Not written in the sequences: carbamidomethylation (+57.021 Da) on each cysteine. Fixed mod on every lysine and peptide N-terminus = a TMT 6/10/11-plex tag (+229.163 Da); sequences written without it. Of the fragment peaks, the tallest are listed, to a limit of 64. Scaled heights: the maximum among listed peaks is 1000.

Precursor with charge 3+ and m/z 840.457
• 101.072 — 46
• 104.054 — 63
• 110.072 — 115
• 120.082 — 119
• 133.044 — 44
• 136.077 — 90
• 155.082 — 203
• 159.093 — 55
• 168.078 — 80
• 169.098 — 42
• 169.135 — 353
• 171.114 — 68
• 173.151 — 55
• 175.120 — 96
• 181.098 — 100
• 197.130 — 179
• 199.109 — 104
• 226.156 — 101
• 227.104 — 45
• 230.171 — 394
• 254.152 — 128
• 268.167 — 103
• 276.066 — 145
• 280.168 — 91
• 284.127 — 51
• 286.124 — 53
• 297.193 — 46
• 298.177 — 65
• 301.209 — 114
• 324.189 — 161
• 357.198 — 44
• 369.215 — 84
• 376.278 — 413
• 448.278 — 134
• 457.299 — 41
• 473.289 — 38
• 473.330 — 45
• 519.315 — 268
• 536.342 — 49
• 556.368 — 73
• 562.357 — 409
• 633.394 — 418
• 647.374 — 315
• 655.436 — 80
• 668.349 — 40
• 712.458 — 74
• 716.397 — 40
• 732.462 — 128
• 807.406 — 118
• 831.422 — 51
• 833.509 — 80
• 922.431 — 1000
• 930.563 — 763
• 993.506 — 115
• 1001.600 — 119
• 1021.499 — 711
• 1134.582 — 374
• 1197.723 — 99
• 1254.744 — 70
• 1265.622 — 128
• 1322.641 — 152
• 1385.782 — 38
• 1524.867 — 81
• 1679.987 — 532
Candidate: AFAQCDVIMGPVAPTVAWK 99%
Formula: C110[13C]8H185N25[15N]2O29S2
Calculated monoisotopic mass: 2518.3482 Da
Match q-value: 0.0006
Protein: Glutamyl-tRNA(Gln) amidotransferase subunit A (gatA, Q0KFF8)
Taxon: Cupriavidus necator
Observed mass: 2518.349 Da
Order not shown by the fragments: P11-V12
Peak identities: y(1) (376.278), y(2) (562.357), y(3) (633.394), y(4) (732.462), y(5) (833.509), y(6) (930.563), y(7) (1001.600), y(9) (1197.723), y(10) (1254.744), y(11) (1385.782), b(1) (301.209), b(2) (448.278), b(3) (519.315), b(4) (647.374), b(5) (807.406), b(6) (922.431), b(7) (1021.499), b(8) (1134.582), b(9) (1265.622), b(10) (1322.641), a(7) (993.506), int. GP (155.082), int. AP (169.098), int. PV-CO (169.135), int. VA (171.114), int. PT-H2O (181.098), int. PV (197.130), int. PT (199.109), int. GPV (254.152), int. PVA (268.167), int. CD (276.066), int. PTV-H2O (280.168), int. MGP (286.124), int. PTV (298.177), int. VAPT (369.215), Q immonium (101.072), M immonium (104.054), F immonium (120.082), C(cam) immonium (133.044), W immonium (159.093), cleaved tag (230.171)

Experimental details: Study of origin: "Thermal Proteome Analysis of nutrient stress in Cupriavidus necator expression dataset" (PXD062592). In terms of species, the sample is from Cupriavidus necator H16. Experimental condition: strain: H16; material: cells. Protease used: trypsin. Tandem mass spectra were obtained on Q Exactive. The software merged each recognised isotope cluster into one peak at charge 1.